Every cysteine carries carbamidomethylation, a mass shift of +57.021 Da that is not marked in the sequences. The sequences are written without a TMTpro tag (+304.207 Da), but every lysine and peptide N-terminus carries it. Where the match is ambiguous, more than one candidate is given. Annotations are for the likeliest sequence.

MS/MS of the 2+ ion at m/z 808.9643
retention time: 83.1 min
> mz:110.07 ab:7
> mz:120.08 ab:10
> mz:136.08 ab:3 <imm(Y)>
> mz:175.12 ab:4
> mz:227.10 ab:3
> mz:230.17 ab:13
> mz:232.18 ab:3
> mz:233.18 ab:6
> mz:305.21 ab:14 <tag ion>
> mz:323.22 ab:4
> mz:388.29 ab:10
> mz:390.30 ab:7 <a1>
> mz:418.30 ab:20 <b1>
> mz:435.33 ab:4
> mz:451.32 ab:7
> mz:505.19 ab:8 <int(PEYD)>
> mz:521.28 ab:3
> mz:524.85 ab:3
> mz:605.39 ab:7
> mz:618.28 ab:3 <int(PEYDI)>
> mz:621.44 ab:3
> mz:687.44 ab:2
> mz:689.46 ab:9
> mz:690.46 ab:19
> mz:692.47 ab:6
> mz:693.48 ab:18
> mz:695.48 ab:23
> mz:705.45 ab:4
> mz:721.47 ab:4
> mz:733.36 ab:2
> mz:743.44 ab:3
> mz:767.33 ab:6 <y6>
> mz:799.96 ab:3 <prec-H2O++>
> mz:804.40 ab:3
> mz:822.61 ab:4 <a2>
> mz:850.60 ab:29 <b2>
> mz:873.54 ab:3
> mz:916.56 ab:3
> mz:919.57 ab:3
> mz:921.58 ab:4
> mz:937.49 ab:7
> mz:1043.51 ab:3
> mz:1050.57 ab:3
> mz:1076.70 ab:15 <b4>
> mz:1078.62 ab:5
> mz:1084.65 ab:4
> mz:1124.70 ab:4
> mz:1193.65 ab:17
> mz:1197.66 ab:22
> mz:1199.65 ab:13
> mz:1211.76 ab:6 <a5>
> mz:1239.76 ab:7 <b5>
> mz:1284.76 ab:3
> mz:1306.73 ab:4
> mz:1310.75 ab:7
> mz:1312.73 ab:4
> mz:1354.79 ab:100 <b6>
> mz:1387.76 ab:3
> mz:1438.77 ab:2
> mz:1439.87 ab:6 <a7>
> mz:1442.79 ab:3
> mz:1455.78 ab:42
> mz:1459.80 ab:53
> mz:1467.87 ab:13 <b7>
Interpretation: LKPEYDIM
Confidence: 0.98
Could also be: nothing close
Formula: C62[13C]14H123N11[15N]4O20S
Share of listed intensity explained: 38%
Protein: Obg-like ATPase 1 (Ola1, A0JPJ7)
Taxon: Rattus norvegicus
Precursor neutral mass: 1615.914 Da
Termini: one end was not made by the enzyme
Residues whose order the peaks leave open: P3-E4

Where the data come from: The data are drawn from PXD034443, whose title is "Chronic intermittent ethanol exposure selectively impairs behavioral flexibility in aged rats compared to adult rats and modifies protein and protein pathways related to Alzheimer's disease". The biological material was derived from Rattus norvegicus. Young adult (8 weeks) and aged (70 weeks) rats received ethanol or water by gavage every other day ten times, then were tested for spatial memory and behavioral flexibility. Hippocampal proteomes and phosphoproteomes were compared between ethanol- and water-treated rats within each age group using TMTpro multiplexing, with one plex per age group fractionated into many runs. Digested with trypsin. The peptides were measured on Q Exactive HF.